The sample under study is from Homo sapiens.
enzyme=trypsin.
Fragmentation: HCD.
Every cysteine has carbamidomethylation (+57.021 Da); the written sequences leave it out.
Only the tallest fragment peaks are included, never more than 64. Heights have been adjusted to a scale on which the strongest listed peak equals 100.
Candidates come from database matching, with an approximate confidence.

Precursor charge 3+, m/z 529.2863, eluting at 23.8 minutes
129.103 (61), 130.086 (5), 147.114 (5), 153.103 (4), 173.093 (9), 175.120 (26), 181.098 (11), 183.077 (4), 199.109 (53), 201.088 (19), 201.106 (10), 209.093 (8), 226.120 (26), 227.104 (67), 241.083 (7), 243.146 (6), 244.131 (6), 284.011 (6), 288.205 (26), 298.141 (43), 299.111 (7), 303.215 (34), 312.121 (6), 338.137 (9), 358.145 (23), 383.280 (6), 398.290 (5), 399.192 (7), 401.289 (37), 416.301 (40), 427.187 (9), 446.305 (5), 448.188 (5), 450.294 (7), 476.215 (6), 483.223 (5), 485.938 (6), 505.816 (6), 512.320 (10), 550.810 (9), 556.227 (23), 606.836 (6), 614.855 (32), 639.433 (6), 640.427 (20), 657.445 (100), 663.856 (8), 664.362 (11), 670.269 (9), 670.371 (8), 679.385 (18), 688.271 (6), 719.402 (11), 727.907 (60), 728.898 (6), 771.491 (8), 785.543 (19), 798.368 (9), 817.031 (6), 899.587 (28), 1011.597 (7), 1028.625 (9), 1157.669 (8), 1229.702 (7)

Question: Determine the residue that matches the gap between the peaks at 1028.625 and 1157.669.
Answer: The difference is 129.044, which corresponds to glutamate (E), residue mass 129.043.

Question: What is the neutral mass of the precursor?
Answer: Result 1584.837 Da; calc: (m/z − 1.00728) × 3.

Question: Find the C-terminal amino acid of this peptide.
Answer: That is lysine (K).

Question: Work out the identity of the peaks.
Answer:
* 129.103 = y1-H2O
* 130.086 = y1-NH3
* 147.114 = y1
* 173.093 = EA-CO internal
* 183.077 = EA-H2O internal
* 199.109 = PE-CO internal
* 201.088 = EA internal
* 201.106 = a2
* 209.093 = PE-H2O internal
* 227.104 = PE internal
* 243.146 = NK internal
* 298.141 = PEA internal
* 303.215 = y2
* 358.145 = b3
* 383.280 = IIR internal
* 398.290 = y3-H2O
* 416.301 = y3
* 427.187 = PEAE internal
* 450.294 = y7(2+)
* 505.816 = y8-H2O(2+)
* 556.227 = PEAEE internal
* 614.855 = y10(2+)
* 640.427 = y5-NH3
* 657.445 = y5
* 670.269 = PEAEEN internal
* 670.371 = y11-H2O(2+)
* 679.385 = y11(2+)
* 719.402 = y12-NH3(2+)
* 727.907 = y12(2+)
* 785.543 = y6
* 899.587 = y7
* 1011.597 = y8-NH3
* 1028.625 = y8
* 1157.669 = y9

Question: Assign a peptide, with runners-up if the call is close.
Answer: MPEAEENKQIIRK [almost certain]

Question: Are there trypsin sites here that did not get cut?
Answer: Yes: after K8 and R12 (2 in all).

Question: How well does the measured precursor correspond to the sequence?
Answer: Referenced to the computed m/z of 529.2837, the error is +4.8 ppm.

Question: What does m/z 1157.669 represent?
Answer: Identity of m/z 1157.669: y9 - the last 9 residues (EENKQIIRK), charge 1+.

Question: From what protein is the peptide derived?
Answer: G1/S-specific cyclin-D1 (CCND1, P24385), residues 168 to 180.